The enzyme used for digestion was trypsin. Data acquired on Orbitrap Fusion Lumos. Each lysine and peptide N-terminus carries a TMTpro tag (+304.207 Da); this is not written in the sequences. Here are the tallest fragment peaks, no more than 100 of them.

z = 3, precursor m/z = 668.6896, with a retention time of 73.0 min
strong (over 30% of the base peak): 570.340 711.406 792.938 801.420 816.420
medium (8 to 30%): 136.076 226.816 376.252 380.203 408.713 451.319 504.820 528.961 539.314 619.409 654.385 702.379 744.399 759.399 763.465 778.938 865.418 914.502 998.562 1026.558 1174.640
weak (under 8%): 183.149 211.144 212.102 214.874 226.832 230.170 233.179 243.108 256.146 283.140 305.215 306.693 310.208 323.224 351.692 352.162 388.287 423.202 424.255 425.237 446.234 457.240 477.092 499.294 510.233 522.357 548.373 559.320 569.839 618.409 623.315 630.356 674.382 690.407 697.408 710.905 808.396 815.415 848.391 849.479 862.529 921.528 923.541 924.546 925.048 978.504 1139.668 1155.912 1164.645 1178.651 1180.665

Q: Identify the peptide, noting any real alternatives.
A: AYYGGPLIGNALSTM(ox)R
Confidence: 99%

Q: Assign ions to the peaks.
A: immonium Y 136.076; y3^2 212.102; internal GNA 243.108; intact tag 305.215; b1 376.252; y3 423.202; y4-64 446.234; y4 510.233; b2 539.314; y5-64 559.320; y5 623.315; y6-64 630.356; a3 674.382; b3 702.379; y7-64 744.399; b4 759.399; y8-64 801.420; y7 808.396; b5 816.420; y8-17 848.391; y8 865.418; y9-64 914.502; y9 978.504; a7 998.562; b7 1026.558; b9-18 1178.651
Probable co-eluting peptide: AKAEMPANYLIVGSPAK (4+), giving y1 451.319; y2 522.357; y3 619.409; y5 763.465; y6 862.529; b5 1139.668